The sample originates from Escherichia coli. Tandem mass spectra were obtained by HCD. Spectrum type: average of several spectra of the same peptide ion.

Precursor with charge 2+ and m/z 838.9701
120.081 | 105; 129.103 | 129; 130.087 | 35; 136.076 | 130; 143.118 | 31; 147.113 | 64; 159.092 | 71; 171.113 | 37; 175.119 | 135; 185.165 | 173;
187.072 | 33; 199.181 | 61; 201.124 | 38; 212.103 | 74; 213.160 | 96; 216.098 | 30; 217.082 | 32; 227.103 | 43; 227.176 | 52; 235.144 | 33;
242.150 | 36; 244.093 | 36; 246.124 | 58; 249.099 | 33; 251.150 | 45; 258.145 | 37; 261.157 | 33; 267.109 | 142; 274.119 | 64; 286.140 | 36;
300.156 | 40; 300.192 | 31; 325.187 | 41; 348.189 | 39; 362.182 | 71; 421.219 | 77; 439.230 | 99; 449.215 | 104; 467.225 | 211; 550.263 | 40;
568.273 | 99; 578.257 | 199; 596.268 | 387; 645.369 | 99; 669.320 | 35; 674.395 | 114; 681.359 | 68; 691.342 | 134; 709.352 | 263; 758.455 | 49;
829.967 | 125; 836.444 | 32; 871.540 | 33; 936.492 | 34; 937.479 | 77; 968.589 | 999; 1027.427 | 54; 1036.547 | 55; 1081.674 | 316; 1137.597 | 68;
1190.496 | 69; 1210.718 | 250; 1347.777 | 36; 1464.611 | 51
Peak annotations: 175.119 y1; 199.181 internal LI-CO; 201.124 internal SL; 216.098 internal NT; 217.082 b2; 227.176 internal LI; 249.099 internal HE-H2O; 251.150 internal LH; 267.109 internal HE; 439.230 a4; 449.215 b4-H2O; 467.225 b4; 568.273 a5; 578.257 b5-H2O; 596.268 b5; 645.369 y6; 674.395 y12²⁺; 681.359 a6; 691.342 b6-H2O; 709.352 b6; 758.455 y7; 829.967 prec-H2O²⁺; 871.540 y8; 968.589 y9; 1081.674 y10; 1210.718 y11; 1347.777 y12
Matches: {"ESLHELPLIANTIAR": 0.99}
Mods: none
Formula: C74H125N21O23
Theoretical neutral mass: 1675.9257 Da
Intensity explained: 66%
Bond coverage: 9 of 14
Species: Escherichia coli
Order not fixed by the main ion series: E1-S2, A10-A14